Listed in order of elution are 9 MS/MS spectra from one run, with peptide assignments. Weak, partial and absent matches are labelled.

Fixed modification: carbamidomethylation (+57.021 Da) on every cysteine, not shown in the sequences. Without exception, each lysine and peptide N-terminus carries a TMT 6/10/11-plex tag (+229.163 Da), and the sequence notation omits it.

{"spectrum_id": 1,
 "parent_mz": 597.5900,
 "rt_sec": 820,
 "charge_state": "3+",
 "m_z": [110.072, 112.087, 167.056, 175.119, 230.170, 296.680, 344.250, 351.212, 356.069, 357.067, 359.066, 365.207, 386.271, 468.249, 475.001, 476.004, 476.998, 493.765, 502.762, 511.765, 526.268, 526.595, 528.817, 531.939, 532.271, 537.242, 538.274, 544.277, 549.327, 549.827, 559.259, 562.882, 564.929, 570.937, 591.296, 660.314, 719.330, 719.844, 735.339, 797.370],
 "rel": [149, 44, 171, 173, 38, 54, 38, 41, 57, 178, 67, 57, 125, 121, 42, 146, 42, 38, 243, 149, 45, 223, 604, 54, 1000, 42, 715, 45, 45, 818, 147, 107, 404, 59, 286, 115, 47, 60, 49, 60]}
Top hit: no confident match

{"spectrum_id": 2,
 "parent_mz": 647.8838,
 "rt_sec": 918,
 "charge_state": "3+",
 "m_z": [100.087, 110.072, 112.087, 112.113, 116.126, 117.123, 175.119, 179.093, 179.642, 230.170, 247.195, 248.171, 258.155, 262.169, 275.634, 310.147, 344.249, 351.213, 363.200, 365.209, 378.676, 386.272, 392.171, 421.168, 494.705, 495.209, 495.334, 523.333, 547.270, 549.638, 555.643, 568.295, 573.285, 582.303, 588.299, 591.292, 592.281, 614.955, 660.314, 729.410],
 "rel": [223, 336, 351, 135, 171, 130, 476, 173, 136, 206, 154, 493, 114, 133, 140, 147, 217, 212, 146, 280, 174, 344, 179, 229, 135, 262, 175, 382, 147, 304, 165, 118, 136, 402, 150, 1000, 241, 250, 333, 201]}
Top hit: no confident match

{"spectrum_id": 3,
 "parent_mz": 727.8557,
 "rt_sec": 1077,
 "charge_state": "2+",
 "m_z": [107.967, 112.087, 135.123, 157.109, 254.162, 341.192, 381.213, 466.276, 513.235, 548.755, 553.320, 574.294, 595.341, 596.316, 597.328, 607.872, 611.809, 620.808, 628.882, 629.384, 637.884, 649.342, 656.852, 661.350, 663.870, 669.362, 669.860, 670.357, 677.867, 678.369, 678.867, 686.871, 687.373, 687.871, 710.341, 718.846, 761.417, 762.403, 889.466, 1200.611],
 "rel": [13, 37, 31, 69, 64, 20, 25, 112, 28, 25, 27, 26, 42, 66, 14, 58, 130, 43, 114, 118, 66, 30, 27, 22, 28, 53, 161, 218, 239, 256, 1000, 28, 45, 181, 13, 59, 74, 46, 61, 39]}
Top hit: no peptide assigned

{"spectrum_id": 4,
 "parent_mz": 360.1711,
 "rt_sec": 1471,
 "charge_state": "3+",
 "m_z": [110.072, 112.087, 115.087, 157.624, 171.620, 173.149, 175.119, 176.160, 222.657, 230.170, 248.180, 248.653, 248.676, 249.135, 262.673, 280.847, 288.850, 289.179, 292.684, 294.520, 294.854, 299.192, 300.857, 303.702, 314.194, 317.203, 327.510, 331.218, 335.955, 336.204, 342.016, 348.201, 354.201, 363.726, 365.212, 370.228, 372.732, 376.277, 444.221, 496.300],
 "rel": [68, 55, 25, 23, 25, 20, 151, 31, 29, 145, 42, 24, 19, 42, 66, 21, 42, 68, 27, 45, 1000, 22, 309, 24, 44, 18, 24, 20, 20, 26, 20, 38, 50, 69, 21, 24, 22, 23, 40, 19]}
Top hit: no confident match

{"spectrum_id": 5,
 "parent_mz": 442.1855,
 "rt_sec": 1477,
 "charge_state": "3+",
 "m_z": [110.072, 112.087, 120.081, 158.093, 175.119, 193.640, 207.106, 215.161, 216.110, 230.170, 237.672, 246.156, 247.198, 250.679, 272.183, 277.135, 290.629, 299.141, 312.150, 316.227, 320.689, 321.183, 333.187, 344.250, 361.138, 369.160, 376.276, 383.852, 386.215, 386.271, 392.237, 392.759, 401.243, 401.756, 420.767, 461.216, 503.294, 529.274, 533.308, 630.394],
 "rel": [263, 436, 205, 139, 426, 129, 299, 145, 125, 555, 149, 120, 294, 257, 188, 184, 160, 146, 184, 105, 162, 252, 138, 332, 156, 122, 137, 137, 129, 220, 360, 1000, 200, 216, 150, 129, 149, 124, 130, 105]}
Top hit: unknown

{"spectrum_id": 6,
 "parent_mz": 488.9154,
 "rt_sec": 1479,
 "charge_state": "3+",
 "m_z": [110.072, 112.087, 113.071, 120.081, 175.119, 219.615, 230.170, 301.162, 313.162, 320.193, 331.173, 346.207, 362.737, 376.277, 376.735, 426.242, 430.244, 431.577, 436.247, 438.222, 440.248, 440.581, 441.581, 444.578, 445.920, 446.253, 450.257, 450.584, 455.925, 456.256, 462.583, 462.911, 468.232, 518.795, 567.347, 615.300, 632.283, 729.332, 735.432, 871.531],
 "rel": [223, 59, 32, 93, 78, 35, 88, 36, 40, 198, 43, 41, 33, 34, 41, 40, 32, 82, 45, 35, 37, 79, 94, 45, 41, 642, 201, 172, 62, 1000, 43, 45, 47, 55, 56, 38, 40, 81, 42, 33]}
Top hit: RPTPAFHSS[+79.9663]R [35%]; alternatively RPTPAFHS[+79.9663]SR [35%]
Positional isomers that this scan does not fully resolve.
Fragment annotation (first sequence): 175.119 y(1), 376.735 b(5)^2, 518.795 b(7)^2, 331.173 y(3)-H3PO4, 468.232 y(4)-H3PO4, 615.300 y(5)-H3PO4, 567.347 b(3)-NH3, 735.432 b(5)-NH3, 456.256 precursor-H3PO4^3, 110.072 H immonium, 112.087 R-NH3 immonium, 120.081 F immonium, 230.170 tag ion

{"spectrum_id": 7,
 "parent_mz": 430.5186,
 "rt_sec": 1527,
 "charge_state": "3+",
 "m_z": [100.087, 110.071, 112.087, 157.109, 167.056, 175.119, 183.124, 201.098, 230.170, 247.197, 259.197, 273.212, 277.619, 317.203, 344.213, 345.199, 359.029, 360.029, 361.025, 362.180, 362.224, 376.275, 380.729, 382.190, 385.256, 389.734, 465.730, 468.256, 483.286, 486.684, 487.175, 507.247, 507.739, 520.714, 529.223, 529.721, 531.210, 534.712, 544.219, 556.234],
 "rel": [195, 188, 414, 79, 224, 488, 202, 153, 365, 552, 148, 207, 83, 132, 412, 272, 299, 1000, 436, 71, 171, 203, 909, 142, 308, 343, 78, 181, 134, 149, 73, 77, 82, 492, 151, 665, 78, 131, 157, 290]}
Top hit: no reliable match

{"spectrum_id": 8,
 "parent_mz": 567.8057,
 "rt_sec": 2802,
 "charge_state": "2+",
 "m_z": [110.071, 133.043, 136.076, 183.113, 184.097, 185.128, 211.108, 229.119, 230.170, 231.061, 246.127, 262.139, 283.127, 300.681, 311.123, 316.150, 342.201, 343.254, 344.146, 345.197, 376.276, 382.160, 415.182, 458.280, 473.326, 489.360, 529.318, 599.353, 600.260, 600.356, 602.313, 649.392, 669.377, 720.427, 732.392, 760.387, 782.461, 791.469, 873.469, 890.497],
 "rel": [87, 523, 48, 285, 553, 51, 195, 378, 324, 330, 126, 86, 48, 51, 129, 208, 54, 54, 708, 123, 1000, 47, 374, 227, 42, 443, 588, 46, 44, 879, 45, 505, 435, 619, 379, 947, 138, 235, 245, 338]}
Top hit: no peptide assigned

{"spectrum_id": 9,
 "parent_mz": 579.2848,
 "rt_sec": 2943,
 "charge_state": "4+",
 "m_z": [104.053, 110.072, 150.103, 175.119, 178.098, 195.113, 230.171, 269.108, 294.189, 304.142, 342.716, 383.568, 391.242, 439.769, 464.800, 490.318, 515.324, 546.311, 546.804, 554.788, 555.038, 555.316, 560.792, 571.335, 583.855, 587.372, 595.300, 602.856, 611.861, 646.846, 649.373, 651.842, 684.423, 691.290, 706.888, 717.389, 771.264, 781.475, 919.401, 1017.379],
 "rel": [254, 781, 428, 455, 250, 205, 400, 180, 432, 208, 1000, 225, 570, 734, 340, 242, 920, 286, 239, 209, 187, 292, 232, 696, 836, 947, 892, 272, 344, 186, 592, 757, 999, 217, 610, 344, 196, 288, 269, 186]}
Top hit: unassigned

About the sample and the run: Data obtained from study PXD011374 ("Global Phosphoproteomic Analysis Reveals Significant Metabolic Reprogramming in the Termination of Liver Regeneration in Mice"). Source species: Mus musculus. Liver lysed in 8 M urea, reduced, alkylated and trypsin-digested. Peptides TMT-labelled and pooled, fractionated by high-pH reverse-phase HPLC into 12 fractions, IMAC phosphopeptide enrichment, then LC-MS/MS on a Q Exactive Plus. Sample details: material: liver; extract: phosphopeptides (IMAC enrichment). Digestion: trypsin. Mass spectrometer: Q Exactive Plus. Fragmentation method: HCD.